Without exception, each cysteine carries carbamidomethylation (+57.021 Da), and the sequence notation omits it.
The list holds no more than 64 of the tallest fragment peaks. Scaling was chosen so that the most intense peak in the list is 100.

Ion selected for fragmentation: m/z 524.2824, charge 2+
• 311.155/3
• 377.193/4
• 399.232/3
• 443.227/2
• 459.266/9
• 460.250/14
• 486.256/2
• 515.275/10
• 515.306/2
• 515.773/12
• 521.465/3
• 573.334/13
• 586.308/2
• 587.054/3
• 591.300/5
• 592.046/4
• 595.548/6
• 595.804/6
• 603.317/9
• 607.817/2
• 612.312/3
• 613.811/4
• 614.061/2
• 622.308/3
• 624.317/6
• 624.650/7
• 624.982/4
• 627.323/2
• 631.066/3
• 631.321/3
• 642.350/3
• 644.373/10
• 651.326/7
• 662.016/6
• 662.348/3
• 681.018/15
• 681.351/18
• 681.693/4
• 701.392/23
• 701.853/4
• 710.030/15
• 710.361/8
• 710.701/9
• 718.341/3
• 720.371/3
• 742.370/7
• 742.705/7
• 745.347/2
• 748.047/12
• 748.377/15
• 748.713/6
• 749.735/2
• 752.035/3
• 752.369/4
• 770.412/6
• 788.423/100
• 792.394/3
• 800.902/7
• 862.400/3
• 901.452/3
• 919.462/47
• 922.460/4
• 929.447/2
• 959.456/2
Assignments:
  443.227 y4-NH3+
  460.250 y4+
  515.275 precursor-H2O++
  515.773 precursor-NH3++
  573.334 y5+
  627.323 b7-H2O+
  644.373 y6+
  701.392 y7+
  770.412 y8-H2O+
  788.423 y8+
  901.452 y9-H2O+
  919.462 y9+
Candidates, best first:
- KMSGAIGVER: 0.99
Formula: C43H78N14O14S | Mass error: -3.8 ppm | Share of listed intensity explained: 47% | Bonds covered: 6 of 9 | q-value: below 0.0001 | Observed mass: 1046.550 Da | Stretches of unproven order: G7-R10

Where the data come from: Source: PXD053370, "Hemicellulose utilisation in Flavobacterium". organism=Flavobacterium sp. F52. Digestion of the proteins employed trypsin. Which instrument? Orbitrap Fusion.